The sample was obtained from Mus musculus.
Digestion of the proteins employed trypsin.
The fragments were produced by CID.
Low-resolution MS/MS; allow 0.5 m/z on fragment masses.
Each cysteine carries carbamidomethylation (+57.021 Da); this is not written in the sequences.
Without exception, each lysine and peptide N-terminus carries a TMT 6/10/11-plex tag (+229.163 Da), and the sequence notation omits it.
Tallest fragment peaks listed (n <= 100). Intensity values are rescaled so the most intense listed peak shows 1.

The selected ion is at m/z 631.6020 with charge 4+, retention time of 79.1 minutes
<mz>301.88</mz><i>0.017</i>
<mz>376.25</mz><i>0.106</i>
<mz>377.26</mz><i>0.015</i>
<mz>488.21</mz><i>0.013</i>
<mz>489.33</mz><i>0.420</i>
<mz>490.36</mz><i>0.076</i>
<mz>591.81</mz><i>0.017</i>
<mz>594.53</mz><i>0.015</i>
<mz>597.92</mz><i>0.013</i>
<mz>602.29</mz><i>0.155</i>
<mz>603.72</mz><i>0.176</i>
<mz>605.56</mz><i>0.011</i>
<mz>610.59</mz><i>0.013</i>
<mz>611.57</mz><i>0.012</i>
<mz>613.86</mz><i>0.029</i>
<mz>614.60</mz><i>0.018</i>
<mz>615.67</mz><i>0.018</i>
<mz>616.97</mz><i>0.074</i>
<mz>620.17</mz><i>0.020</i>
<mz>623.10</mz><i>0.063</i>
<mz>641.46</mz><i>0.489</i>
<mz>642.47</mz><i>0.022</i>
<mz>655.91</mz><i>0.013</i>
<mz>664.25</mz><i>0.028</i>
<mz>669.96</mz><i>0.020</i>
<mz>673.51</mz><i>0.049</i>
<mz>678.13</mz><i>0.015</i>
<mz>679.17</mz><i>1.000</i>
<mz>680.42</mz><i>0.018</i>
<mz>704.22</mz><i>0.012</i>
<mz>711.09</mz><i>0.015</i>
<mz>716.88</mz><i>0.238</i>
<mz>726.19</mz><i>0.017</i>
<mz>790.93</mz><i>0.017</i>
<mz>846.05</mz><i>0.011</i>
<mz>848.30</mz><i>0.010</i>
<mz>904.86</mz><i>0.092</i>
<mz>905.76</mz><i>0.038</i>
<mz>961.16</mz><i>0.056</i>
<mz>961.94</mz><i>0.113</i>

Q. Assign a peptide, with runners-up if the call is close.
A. QAGGNPWHQFVENNLILK [0.99]

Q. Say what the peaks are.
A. y_1 (376.25), y_1 isotope (377.26), y_2 (489.33), y_2 isotope (490.36), y_3 (602.29), b_9(2+) (603.72), y_13(3+) (623.10), b_14(2+) (904.86), b_15(2+) (961.94)